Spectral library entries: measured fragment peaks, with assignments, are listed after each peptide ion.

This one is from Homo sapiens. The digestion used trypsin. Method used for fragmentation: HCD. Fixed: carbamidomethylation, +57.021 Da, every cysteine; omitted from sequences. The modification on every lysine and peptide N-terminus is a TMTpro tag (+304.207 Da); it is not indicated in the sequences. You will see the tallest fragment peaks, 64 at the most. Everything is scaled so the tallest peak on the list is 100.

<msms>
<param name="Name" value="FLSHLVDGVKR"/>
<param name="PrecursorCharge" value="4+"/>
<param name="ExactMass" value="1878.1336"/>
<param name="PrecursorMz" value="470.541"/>
<mz_array>110.071 112.087 120.081 158.092 175.119 179.092 185.165 197.103 207.087 208.071 223.155 225.098 230.172 251.150 305.216 338.182 372.231 381.236 382.260 386.228 388.289 395.233 409.922 424.289 439.774 451.321 451.776 452.284 489.307 537.373 545.349 545.849 565.367 590.401 602.372 603.374 605.381 606.384 607.388 608.392 614.378 624.404 634.389 648.886 649.387 651.399 652.399 657.894 714.438 761.462 763.512 789.458 816.474 817.469 820.479 821.484 861.516 929.552 930.553 933.563 934.567 1070.620 1157.648 1160.660</mz_array>
<intensity_array>100 1 8 2 11 2 3 4 2 1 4 6 3 4 9 3 2 8 20 7 3 15 5 7 4 5 3 28 20 3 1 26 19 3 3 3 2 4 4 4 7 5 18 1 2 2 38 6 3 2 2 4 3 3 5 5 2 3 4 5 5 1 2 2</intensity_array>
<ann>"H immonium" "R-NH3 immonium" "F immonium" "y1-NH3" "y1" "" "" "internal SH-CO" "internal SH-H2O" "" "internal HL-CO" "internal SH" "" "internal HL" "cleaved tag" "internal LSH" "" "" "y4^2" "b4-H2O^2" "" "b4^2" "y8^3" "a1" "y5^2" "" "b5^2" "b1" "y6^2" "a2" "" "y7^2" "b2" "y2-NH3" "" "" "" "" "" "" "y8^2" "a3" "b3-H2O" "y9-H2O^2" "y9-NH3^2" "" "b3" "y9^2" "y10^2" "a4" "y4" "b4" "" "" "" "" "y5-NH3" "" "" "" "" "" "" ""</ann>
</msms>
Estimated probability: 99%

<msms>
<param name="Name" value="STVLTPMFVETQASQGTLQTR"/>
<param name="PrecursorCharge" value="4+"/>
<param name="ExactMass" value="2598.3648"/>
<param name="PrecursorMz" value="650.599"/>
<mz_array>110.071 119.081 120.081 153.102 175.119 195.076 201.105 212.103 213.087 215.139 216.098 219.149 229.100 229.118 230.115 247.144 276.166 305.215 376.167 392.247 394.746 403.752 404.225 429.275 443.273 447.242 451.321 475.237 475.285 493.295 508.792 517.308 549.339 564.367 574.353 582.326 591.363 592.363 604.278 618.356 647.369 657.367 675.377 687.315 705.328 705.447 734.378 760.453 762.461 786.409 788.484 803.435 806.495 872.458 873.446 890.466 943.494 961.504 1034.588 1089.563 1190.610 1319.653 1418.723 1565.780</mz_array>
<intensity_array>8 5 29 15 15 5 24 5 6 7 6 12 33 5 8 8 11 6 29 8 9 12 12 6 17 8 10 12 11 39 8 14 9 16 10 8 5 100 13 13 6 6 70 7 5 65 8 9 7 12 17 29 40 7 6 40 5 34 5 11 16 15 8 6</intensity_array>
<ann>"" "" "F immonium" "" "y1" "" "internal PM-CO" "internal TQ-H2O" "" "internal LT" "internal SQ" "internal FV-CO" "internal PM" "internal VE" "internal TQ" "internal FV" "y2" "cleaved tag" "internal PMF" "b1" "" "" "y3" "" "" "" "" "internal PMFV" "b2-H2O" "b2" "" "y4" "" "a3" "b3-H2O" "" "" "b3" "internal PMFVE" "y5" "" "y6-H2O" "y6" "" "internal PMFVET" "b4" "" "" "" "y7-NH3" "b5-H2O" "y7" "b5" "y8-H2O" "y8-NH3" "y8" "y9-H2O" "y9" "b7" "y10" "y11" "y12" "y13" "y14"</ann>
</msms>
Estimated probability: 99%

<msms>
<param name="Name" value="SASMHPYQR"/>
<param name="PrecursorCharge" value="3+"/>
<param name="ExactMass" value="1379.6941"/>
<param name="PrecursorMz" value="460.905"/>
<mz_array>110.071 112.087 115.087 116.071 136.075 158.092 166.061 175.119 181.097 227.746 227.758 230.172 233.128 235.119 252.097 261.123 268.140 269.107 269.125 282.150 286.151 292.128 303.178 305.215 341.674 348.257 350.680 376.252 380.172 389.181 392.248 395.715 409.711 432.187 449.213 451.321 463.285 466.203 466.241 522.322 529.240 532.306 546.266 550.317 563.293 635.353 653.362 663.345 681.357 700.351 765.454 766.456 790.427 831.394 918.427 989.464 1076.496</mz_array>
<intensity_array>100 1 1 2 2 2 1 14 2 1 1 1 5 1 1 4 2 1 2 6 6 2 4 2 1 2 3 3 1 3 5 1 1 2 3 1 10 1 13 5 1 7 9 41 72 2 12 6 23 8 3 6 1 2 4 3 3</intensity_array>
<ann>"H immonium" "R-NH3 immonium" "" "" "Y immonium" "y1-NH3" "" "y1" "" "" "" "" "internal PY-CO" "internal HP" "" "internal PY" "" "internal MH" "" "y4^2" "y2-NH3" "internal YQ" "y2" "cleaved tag" "" "" "y5^2" "" "" "internal PYQ" "b1" "" "b5^2" "" "y3-NH3" "" "b2" "" "y3" "a3" "" "b3-H2O" "y4-NH3" "b3" "y4" "" "a4" "b4-H2O" "b4" "y5" "" "" "" "y6" "y7" "y8" ""</ann>
</msms>
Estimated probability: 99%

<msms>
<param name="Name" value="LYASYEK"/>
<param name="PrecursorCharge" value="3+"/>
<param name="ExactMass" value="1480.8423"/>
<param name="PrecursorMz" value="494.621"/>
<mz_array>110.071 119.049 120.081 136.075 141.066 159.091 167.081 175.119 178.086 188.070 199.071 223.107 227.066 227.102 227.755 230.171 232.179 233.182 251.103 265.119 274.690 281.680 293.113 305.215 323.216 376.253 388.289 390.305 405.279 418.300 420.243 433.274 434.257 442.272 449.306 451.321 461.304 489.337 522.358 535.270 547.339 548.375 553.367 562.351 565.363 572.375 580.363 581.364 624.406 637.401 645.426 648.352 652.400 691.339 705.378 706.401 710.406 711.437 721.421 739.431 743.425 753.390 781.380 820.403</mz_array>
<intensity_array>33 4 3 100 2 2 2 2 2 3 2 13 3 2 3 6 2 3 2 4 3 3 2 14 7 3 5 8 2 32 3 10 5 2 2 45 2 2 2 10 4 7 4 8 2 2 27 32 3 3 2 2 21 2 3 2 3 5 17 15 5 2 4 2</intensity_array>
<ann>"" "" "" "Y immonium" "" "" "" "" "" "" "" "internal SY-CO" "" "" "" "" "" "" "internal SY" "internal YE-CO" "" "y2-H2O^2" "internal YE" "cleaved tag" "" "" "" "a1" "" "b1" "" "" "" "" "" "y1" "" "" "" "" "" "" "a2" "y2-H2O" "" "" "y2" "b2" "a3" "" "" "" "b3" "" "" "" "" "a4" "b4-H2O" "b4" "y3" "" "" ""</ann>
</msms>
Estimated probability: 98%